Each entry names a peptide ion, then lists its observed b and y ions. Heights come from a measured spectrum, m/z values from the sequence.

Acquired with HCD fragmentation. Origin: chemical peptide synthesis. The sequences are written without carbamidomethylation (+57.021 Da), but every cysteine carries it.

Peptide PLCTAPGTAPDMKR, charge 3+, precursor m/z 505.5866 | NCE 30
mz[175.1190]=90 = y1,
mz[211.1441]=110 = b2,
mz[303.2139]=20 = y2,
mz[323.6707]=589 = y5++,
mz[359.1892]=110 = y6++,
mz[371.1747]=110 = b3,
mz[409.7131]=20 = y7++,
mz[434.2544]=190 = y3,
mz[472.2224]=70 = b4,
mz[486.7502]=260 = y9++,
mz[522.2687]=50 = y10++,
mz[543.2595]=270 = b5,
mz[549.2814]=160 = y4,
mz[646.3341]=999 = y5,
mz[652.8079]=90 = y12++,
mz[697.3338]=80 = b7,
mz[709.3500]=20 = y13++,
mz[717.3712]=150 = y6,
mz[798.3815]=60 = b8,
mz[818.4189]=100 = y7,
mz[869.4186]=20 = b9,
mz[875.4404]=90 = y8,
mz[972.4931]=220 = y9,
mz[1043.5303]=30 = y10

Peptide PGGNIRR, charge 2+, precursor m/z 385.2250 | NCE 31
mz[155.0815]=250 = b2,
mz[175.1190]=999 = y1,
mz[212.1030]=100 = b3,
mz[279.6772]=60 = y4++,
mz[308.1879]=160 = y5++,
mz[326.1459]=160 = b4,
mz[336.6986]=360 = y6++,
mz[439.2299]=60 = b5,
mz[558.3470]=40 = y4,
mz[595.3311]=360 = b6,
mz[615.3685]=120 = y5,
mz[672.3900]=579 = y6

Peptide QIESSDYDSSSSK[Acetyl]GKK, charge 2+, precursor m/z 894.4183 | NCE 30
mz[147.1128]=100 = y1,
mz[242.1499]=679 = b2,
mz[332.2292]=490 = y3,
mz[371.1925]=300 = b3,
mz[502.3347]=130 = y4,
mz[564.7802]=120 = y10++,
mz[589.3668]=280 = y5,
mz[676.3988]=110 = y6,
mz[709.3257]=400 = y13++,
mz[763.4308]=360 = y7,
mz[773.8470]=430 = y14++,
mz[830.3890]=360 = y15++,
mz[850.4629]=999 = y8,
mz[965.4898]=919 = y9,
mz[1128.5531]=689 = y10,
mz[1243.5801]=529 = y11,
mz[1330.6121]=380 = y12,
mz[1417.6442]=789 = y13,
mz[1546.6868]=729 = y14

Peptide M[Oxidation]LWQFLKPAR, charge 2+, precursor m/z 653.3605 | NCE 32
mz[175.1190]=458 = y1,
mz[246.1561]=35 = y2,
mz[261.1267]=388 = b2,
mz[343.2088]=999 = y3,
mz[430.2610]=106 = y7++,
mz[447.2061]=552 = b3,
mz[471.3038]=435 = y4,
mz[523.3007]=458 = y8++,
mz[584.3879]=517 = y5,
mz[722.3331]=82 = b5,
mz[731.4563]=893 = y6,
mz[835.4171]=94 = b6,
mz[859.5148]=799 = y7,
mz[1045.5941]=540 = y8,
mz[1158.6782]=59 = y9